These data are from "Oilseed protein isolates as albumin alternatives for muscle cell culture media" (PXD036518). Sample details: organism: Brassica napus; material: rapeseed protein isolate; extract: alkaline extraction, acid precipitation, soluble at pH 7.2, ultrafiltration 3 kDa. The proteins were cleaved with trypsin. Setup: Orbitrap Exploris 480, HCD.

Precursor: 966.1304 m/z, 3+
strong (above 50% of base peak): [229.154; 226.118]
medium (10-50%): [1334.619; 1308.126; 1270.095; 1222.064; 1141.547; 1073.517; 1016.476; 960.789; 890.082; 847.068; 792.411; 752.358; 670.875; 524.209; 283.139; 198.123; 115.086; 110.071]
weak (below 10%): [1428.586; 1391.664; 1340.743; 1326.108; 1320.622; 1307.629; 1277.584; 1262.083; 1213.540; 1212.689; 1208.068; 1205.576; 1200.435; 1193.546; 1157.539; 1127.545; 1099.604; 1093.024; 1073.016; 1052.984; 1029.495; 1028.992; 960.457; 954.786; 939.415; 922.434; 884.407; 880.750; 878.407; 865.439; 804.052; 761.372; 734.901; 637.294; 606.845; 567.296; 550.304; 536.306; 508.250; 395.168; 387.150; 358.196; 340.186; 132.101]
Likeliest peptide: PQGPQQRPPLLQQC(+57.02)C(+57.02)NELHQEEPL (99%)
Chemical formula: C122H194N38O40S2; Theoretical neutral mass: 2895.3756 Da; Mass error: -2.1 ppm; Backbone bonds with an ion: 15 of 23; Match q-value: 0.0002
Ions assigned: y1 at 132.101, y2 at 229.154, y3 at 358.196, y6 at 752.358, y7 at 865.439, y11 at 1428.586, y17^2 at 1052.984, y21^2 at 1307.629, b2 at 226.118, b3 at 283.139, b5 at 508.250, b7 at 792.411, b10 at 1099.604, b10^2 at 550.304, b11 at 1212.689, b11^2 at 606.845, b12 at 1340.743, b12^2 at 670.875, b13^2 at 734.901, b17^2 at 1016.476, b18^2 at 1073.016, b19^2 at 1141.547, b20^2 at 1205.576, b21^2 at 1270.095, b22^2 at 1334.619, y3-H2O at 340.186, y23-NH3^2 at 1391.664, b22-NH3^2 at 1326.108, a2 at 198.123, p-NH3^3 at 960.457, QEE internal at 387.150, HQE internal at 395.168, HQEE internal at 524.209, H immonium at 110.071, p-NH3^3 isotope at 960.789, b18^2 isotope at 1073.517, y21^2 isotope at 1308.126